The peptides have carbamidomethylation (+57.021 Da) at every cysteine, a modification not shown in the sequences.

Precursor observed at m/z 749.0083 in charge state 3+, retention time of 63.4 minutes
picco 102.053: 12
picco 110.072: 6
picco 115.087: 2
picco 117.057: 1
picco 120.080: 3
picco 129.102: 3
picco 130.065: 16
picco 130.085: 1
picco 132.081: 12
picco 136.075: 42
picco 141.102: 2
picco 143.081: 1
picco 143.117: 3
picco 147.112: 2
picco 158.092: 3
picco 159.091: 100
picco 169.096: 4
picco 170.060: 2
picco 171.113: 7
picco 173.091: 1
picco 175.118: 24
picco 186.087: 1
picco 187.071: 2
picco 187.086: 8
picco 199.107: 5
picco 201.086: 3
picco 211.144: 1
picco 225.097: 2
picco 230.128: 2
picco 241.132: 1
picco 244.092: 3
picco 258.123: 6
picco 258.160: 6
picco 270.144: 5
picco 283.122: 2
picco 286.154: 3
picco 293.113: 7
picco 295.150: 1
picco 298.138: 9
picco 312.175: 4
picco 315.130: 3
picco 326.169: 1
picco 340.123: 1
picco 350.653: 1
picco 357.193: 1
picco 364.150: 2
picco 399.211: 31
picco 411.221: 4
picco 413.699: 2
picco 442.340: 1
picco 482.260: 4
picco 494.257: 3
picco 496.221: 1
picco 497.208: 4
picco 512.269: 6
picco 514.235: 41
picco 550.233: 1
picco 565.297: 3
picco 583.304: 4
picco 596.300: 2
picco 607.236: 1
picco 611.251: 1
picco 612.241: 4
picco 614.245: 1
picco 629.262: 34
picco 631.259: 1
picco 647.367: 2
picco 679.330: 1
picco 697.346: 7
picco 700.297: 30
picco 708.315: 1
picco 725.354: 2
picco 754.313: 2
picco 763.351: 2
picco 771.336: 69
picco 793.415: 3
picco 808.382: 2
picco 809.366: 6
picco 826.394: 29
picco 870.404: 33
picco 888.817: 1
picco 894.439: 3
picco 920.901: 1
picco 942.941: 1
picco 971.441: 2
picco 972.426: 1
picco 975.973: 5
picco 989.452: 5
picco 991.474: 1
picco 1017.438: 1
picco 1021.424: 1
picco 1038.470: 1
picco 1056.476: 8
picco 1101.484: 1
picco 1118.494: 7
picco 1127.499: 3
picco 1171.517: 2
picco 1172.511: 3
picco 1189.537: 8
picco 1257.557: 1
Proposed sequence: TPAELANEYEAWVAAN(deam)DSHR
Match confidence: 98%
Lower-ranked matches: none close
Chemical formula: C97H141N27O35; Calculated mass: 2244.0083 Da; Precursor mass error: -2.3 ppm; Share of listed intensity explained: 87%; Bond coverage: 17 of 19; Source protein: Multiple sugar transport system substrate-binding protein (HMPREF9195_01391, A0AA87NRL8); Location: 415-434; Measured neutral mass: 2244.003 Da; Order taken from the database: T1-P2, E4-L5
Annotation: immonium E = 102.053, immonium H = 110.072, int. AA-CO = 115.087, immonium Y = 136.075, int. PA-CO = 141.102, int. AA = 143.081, y1-NH3 = 158.092, immonium W = 159.091, int. PA = 169.096, a2 = 171.113, int. AE-CO = 173.091, y1 = 175.118, int. AN = 186.087, int. AN(deam) = 187.071, b2 = 199.107, int. AE = 201.086, int. SH = 225.097, int. AW-CO = 230.128, int. NE = 244.092, int. AW = 258.123, int. WV-CO = 258.160, b3 = 270.144, int. WV = 286.154, int. EY = 293.113, y2-NH3 = 295.150, int. PAE = 298.138, y2 = 312.175, y5^2+ = 315.130, int. DSH = 340.123, y6^2+ = 350.653, int. AWV = 357.193, int. YEA = 364.150, y3 = 399.211, int. PAEL = 411.221, int. PAELA = 482.260, b5-H2O = 494.257, y4-H2O = 496.221, y4-NH3 = 497.208, b5 = 512.269, y4 = 514.235, b6-H2O = 565.297, b6 = 583.304, int. PAELAN = 596.300, y5-H2O = 611.251, y5-NH3 = 612.241, y5 = 629.262, b7 = 697.346, y6 = 700.297, y7-NH3 = 754.313, y7 = 771.336, b8-H2O = 808.382, b8-NH3 = 809.366, b8 = 826.394, y8 = 870.404, b9-H2O = 971.441, b9-NH3 = 972.426, b9 = 989.452, y9-H2O = 1038.470, y9 = 1056.476, b10 = 1118.494, b11-H2O = 1171.517, b11-NH3 = 1172.511, b11 = 1189.537

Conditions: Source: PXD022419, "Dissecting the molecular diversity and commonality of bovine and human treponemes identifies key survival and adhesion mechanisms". Protease for the digest: trypsin. For these measurements the instrument was Q Exactive.